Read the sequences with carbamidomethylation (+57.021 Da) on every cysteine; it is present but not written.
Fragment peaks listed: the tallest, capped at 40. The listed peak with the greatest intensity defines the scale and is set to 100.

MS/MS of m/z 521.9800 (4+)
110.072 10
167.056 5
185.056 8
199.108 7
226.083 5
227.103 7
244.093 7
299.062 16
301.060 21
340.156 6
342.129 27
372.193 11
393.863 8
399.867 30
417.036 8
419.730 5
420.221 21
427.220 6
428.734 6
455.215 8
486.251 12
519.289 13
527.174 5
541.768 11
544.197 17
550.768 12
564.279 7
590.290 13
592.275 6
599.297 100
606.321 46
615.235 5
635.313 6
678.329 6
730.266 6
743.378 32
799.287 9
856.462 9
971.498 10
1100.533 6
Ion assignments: 420.221 is y4+, 519.289 is y5+ +V, 606.321 is y6+ +S, 743.378 is y7+ +H, 372.193 is y7++, 856.462 is y8+ +L, 428.734 is y8++, 971.498 is y9+ +D, 486.251 is y9++, 1100.533 is y10+ +E, 550.768 is y10++, 599.297 is y11++ +P, 399.867 is y11+++, 678.329 is y13++ +SA, 544.197 is b5+, 615.235 is b6+ +A, 730.266 is b7+ +D, 419.730 is y8-H2O++, 541.768 is y10-H2O++, 590.290 is y11-H2O++, 527.174 is b5-NH3+, 799.287 is b8-H2O+, 199.108 is int(PE-CO), 226.083 is int(NE-H2O), 227.103 is int(PE), 244.093 is int(NE), 342.129 is int(PED), 455.215 is int(PEDL), 592.275 is int(PEDLH), 110.072 is H immonium
Candidates, best first: {"DGQNEADSAPEDLHSVGTSR": 0.90}
Formula: C82H129N27O37; Precursor mass error: -6.4 ppm; Share of listed intensity explained: 83%; Protein: Protein FAM13C (FAM13C, Q8NE31); Protein's organism: Homo sapiens; Measured neutral mass: 2083.891 Da; Residues whose order the peaks leave open: D1-E5, S8-A9, G17-R20

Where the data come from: Species sampled: Homo sapiens. Enzymatic digestion was performed using trypsin. Fragmentation was done with HCD.